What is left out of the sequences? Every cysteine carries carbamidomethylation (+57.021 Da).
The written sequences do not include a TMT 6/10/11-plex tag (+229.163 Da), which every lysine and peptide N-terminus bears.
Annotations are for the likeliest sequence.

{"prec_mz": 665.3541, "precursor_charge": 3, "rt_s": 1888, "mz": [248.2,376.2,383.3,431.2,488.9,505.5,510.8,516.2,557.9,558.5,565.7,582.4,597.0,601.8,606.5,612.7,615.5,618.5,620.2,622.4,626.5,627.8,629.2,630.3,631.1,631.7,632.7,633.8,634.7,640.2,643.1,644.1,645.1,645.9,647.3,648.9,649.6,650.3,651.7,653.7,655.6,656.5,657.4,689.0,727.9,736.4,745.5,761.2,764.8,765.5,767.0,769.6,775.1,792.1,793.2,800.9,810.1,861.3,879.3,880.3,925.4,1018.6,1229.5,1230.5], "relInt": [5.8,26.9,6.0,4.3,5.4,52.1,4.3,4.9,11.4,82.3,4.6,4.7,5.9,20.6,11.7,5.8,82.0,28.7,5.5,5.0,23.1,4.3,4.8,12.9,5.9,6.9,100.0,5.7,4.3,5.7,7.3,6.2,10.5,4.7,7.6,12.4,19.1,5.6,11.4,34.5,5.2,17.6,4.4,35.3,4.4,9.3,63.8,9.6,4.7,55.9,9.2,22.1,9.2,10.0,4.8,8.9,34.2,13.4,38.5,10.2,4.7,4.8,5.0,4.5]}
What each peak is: 376.2 -> y(1) | 431.2 -> b(7)-H2O²⁺ | 488.9 -> b(8)²⁺ | 505.5 -> y(2) | 558.5 -> y(8)²⁺ | 601.8 -> y(9)²⁺ | 606.5 -> b(11)-H2O²⁺ | 615.5 -> b(11)²⁺ | 618.5 -> y(3) | 689.0 -> y(11)²⁺ or b(12)²⁺ | 736.4 -> b(13)-H2O²⁺ | 745.5 -> b(13)²⁺ | 761.2 -> y(13)²⁺ | 765.5 -> y(4) | 800.9 -> b(14)-H2O²⁺ | 810.1 -> b(14)²⁺ | 879.3 -> b(7) | 880.3 -> b(7) 13C | 1018.6 -> y(7) | 1229.5 -> b(11) | 1230.5 -> b(11) 13C
Assignment: EDSGSSSPPGVFLEK (confidence 99%)
PTMs: only the fixed ones; Theoretical neutral mass: 1993.0410 Da; Precursor mass error: -0.3 ppm; Cleavages seen: 8 of 14; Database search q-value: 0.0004; From protein: Rho GTPase-activating protein 39 (ARHGAP39, Q9C0H5); Location: 167-181; Species: Homo sapiens

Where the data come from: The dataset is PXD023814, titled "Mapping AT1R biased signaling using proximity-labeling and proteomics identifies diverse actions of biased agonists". Sample from Homo sapiens. Experimental condition: material: cells (streptavidin-enriched proximity-labeled proteins); genotype: doxycycline-inducible AT1R-APEX overexpression; extract: biotin-streptavidin enrichment; method: TMT multiplexed labeling, Orbitrap. The peptides result from digestion with trypsin. Fragmentation | CID. MS2 resolution: low (0.5 m/z tolerance).